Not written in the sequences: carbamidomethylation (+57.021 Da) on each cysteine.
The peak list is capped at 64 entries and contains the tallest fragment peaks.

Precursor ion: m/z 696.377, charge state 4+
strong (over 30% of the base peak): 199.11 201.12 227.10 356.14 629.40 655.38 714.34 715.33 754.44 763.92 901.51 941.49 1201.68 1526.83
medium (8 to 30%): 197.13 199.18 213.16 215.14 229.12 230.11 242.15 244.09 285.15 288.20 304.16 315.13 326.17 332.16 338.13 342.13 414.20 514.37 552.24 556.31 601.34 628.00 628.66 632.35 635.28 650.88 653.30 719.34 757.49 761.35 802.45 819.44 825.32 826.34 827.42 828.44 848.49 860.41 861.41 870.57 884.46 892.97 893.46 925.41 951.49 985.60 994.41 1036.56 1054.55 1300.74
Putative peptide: IKNEAVVFPEEPEVSEDLKDLILR
Est. probability: 99%
Modified residues: none
Explained intensity: 59%
Bonds covered: 15 of 23
From protein: Calcium/calmodulin-dependent protein kinase kinase 1 (Camkk1, Q8VBY2)
Protein positions: 365-388
Species: Mus musculus
Order not shown by the fragments: I1-A5, P12-E13, S15-E16, L23-R24
Ions assigned: internal PE-CO 199.11, internal EV-CO 201.12, internal PE 227.10, internal EV 229.12, internal NE 244.09, y2 288.20, internal NEA 315.13, internal PEV 326.17, internal PEE-H2O 338.13, internal PEE 356.14, internal NEAV 414.20, y4 514.37, b5 556.31, y10++ 601.34, y16+++ 628.00, y5 629.40, y11++ 650.88, b6 655.38, b7 754.44, y6 757.49, y13++ 763.92, y14-H2O++ 819.44, y14++ 828.44, y7 870.57, y15-NH3++ 884.46, y15++ 892.97, b8 901.51, y16++ 941.49, y8 985.60, y10 1201.68, y11 1300.74, y13 1526.83

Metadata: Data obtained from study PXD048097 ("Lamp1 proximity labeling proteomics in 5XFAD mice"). Organism: Mus musculus. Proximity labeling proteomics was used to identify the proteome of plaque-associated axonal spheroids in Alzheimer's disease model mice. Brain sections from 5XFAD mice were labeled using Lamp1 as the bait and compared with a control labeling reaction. Experimental condition: treatment: proximity labeling with Lamp1 bait. The enzyme used for digestion was trypsin. Tandem mass spectra were obtained on Q Exactive by means of HCD fragmentation.